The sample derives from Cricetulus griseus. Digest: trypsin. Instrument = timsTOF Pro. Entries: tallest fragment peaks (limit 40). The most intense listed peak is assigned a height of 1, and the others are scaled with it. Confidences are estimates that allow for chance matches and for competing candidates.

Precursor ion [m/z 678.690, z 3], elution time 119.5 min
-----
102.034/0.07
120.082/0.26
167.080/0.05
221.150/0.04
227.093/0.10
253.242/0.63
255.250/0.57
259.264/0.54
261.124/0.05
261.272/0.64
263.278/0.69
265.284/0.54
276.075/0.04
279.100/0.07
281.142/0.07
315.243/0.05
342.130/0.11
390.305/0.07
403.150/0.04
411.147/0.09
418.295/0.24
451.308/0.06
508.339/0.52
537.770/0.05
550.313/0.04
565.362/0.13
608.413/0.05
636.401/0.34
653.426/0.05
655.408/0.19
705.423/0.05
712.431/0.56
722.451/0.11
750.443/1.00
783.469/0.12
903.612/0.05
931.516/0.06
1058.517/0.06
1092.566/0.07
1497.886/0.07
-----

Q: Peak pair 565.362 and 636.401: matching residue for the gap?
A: The gap comes to 71.039. The residue that fits is alanine (A), residue mass 71.037.

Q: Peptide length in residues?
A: It has 13 residues.

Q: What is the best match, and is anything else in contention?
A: [TMTpro]-IFANPEDC[Carbamidomethyl]AGFGK[TMTpro]
Probability correct: 99%
Next best: n/a

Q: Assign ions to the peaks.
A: 750.443 -> b4+, 712.431 -> y4+, 508.339 -> y2+, 636.401 -> b3+, 120.082 -> F immonium, 418.295 -> b1+, 655.408 -> y3+, 565.362 -> b2+, 783.469 -> y5+, 722.451 -> a4+, 342.130 -> internal PED, 390.305 -> a1+, 1058.517 -> y7+, 608.413 -> a3+